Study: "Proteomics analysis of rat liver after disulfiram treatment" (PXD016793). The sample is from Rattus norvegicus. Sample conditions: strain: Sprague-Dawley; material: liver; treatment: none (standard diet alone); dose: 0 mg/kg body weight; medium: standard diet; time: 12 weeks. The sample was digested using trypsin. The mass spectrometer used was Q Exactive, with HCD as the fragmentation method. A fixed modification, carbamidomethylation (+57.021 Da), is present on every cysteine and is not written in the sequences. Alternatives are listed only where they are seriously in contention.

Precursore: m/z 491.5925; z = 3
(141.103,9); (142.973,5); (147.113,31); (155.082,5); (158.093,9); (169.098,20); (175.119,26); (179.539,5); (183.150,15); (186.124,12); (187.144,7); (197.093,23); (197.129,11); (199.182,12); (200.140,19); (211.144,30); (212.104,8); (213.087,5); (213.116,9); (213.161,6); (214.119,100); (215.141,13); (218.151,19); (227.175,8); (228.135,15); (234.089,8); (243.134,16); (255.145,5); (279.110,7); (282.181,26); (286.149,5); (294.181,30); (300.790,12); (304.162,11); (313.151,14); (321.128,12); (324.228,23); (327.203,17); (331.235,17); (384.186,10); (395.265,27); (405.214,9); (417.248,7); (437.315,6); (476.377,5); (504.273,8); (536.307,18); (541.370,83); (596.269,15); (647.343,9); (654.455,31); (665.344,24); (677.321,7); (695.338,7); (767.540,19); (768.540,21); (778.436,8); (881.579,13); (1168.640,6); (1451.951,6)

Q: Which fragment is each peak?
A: 147.113 (y1 +K); 294.181 (y2 +F); 536.307 (y4 +IE); 665.344 (y5 +E); 778.436 (y6 +L); 169.098 (b2 +AP); 384.186 (b4 +NT); 596.269 (b6 +PD); 695.338 (b7 +V); 405.214 (y3-H2O); 647.343 (y5-H2O); 677.321 (b7-H2O); 141.103 (a2); 255.145 (a3); 313.151 (internal-PNT)

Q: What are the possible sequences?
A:
* APNTPDVLEIEFK: 99%

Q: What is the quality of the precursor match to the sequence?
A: Taking 491.5926 as the calculated m/z, the error equals -0.1 ppm.

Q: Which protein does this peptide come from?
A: Argininosuccinate synthase (Ass1, P09034), residues 216 to 228.

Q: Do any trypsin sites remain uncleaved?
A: No, none.